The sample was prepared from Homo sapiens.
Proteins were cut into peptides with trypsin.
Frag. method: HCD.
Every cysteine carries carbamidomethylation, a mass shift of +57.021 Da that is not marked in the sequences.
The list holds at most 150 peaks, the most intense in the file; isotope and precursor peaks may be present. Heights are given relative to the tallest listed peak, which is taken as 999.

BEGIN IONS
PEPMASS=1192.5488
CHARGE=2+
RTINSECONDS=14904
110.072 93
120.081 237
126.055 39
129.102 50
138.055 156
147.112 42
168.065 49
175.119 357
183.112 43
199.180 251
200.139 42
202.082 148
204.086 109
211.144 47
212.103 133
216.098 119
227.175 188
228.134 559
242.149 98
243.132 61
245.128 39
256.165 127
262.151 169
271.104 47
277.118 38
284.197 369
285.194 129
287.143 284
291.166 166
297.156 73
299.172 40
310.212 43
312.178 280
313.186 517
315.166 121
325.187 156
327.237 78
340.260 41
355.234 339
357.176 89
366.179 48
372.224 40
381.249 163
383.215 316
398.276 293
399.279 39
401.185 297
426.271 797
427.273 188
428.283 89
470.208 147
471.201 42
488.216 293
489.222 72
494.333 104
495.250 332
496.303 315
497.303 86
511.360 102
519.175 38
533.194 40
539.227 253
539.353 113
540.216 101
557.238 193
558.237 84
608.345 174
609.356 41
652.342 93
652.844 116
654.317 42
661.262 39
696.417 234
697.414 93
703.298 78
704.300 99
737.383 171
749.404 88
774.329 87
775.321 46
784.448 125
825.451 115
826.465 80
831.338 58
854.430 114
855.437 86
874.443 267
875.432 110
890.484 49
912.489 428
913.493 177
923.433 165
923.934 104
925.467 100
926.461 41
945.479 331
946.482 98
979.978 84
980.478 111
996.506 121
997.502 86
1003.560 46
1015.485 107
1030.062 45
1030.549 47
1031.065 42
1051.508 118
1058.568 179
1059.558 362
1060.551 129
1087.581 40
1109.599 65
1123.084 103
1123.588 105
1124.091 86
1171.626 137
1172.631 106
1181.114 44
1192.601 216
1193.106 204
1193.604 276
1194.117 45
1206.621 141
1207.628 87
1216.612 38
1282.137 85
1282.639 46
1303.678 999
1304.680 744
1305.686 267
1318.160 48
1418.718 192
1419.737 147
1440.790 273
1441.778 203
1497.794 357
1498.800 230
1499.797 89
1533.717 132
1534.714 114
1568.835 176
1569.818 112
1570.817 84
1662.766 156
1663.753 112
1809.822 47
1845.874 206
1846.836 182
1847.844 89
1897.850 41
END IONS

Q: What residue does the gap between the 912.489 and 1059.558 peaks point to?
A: The two peaks differ by 147.069; this matches phenylalanine (F), residue mass 147.068.

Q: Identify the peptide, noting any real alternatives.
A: (+42.01)-MLNSSFEDDPFFSESILAHR
Confidence: firm, 99%
Alternatives: none in contention

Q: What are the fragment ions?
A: 110.072 is H immonium, 120.081 is F immonium, 175.119 is y1, 287.143 is b2, 297.156 is int. LNS-H2O, 312.178 is y2, 315.166 is int. LNS, 383.215 is y3, 401.185 is b3, 470.208 is b4-H2O, 488.216 is b4, 489.222 is b4 iso1, 496.303 is y4, 497.303 is y4 iso1, 557.238 is b5-H2O, 558.237 is b5-H2O iso1, 652.342 is y11^2, 652.844 is y11^2 iso1, 696.417 is y6, 704.300 is b6-H2O, 825.451 is y7, 912.489 is y8, 913.493 is y8 iso1, 1059.558 is y9, 1206.621 is y10, 1207.628 is y10 iso1, 1303.678 is y11, 1304.680 is y11 iso1, 1305.686 is y11 iso2, 1418.718 is y12, 1533.717 is y13, 1534.714 is y13 iso1, 1662.766 is y14, 1809.822 is y15

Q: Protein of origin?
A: Myeloid leukemia factor 1 (MLF1, P58340), residues 4 to 23.

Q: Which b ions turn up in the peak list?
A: b2, b3 and b4.

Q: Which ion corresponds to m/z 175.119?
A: The peak at m/z 175.119 is assigned to y1, which represents the last residue (R), charge 1+.

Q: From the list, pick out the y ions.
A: y1, y2, y3, y4, y6, y7, y8, y9, y10, y11, y12, y13, y14 and y15.